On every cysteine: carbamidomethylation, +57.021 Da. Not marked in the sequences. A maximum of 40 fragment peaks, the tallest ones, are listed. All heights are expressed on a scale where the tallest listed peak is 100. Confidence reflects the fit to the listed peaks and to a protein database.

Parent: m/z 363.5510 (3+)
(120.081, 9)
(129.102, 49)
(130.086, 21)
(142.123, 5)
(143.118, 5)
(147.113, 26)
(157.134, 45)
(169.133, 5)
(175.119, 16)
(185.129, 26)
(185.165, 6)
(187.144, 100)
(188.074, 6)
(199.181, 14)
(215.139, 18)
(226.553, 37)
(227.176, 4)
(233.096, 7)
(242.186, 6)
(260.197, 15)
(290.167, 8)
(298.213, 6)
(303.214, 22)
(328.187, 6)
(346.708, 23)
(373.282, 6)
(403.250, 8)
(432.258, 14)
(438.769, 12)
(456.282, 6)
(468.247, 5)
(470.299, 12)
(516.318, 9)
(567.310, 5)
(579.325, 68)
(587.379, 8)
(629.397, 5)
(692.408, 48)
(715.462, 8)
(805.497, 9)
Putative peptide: MELKDVILK [almost certain, 99%]
Mods: none
Mass error: +0.0 ppm
Intensity explained: 37%
Bonds covered: 4 of 8
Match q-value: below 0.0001
Taxon: Fervidobacterium pennivorans
Assigned peaks: 129.102: y1-H2O, 130.086: y1-NH3, 147.113: y1, 187.144: y3++, 233.096: a2, 242.186: y2-H2O, 260.197: y2, 328.187: DVI internal, 373.282: y3, 456.282: LKDV internal, 470.299: y8-H2O++, 587.379: y5

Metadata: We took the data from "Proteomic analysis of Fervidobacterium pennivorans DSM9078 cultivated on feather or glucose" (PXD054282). The sample was obtained from Fervidobacterium pennivorans DSM 9078. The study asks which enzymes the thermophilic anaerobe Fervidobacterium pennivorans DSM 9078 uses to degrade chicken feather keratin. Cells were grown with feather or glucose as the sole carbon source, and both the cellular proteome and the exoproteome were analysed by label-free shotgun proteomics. Protein cleavage by trypsin. The peptides were measured on Orbitrap Exploris 480.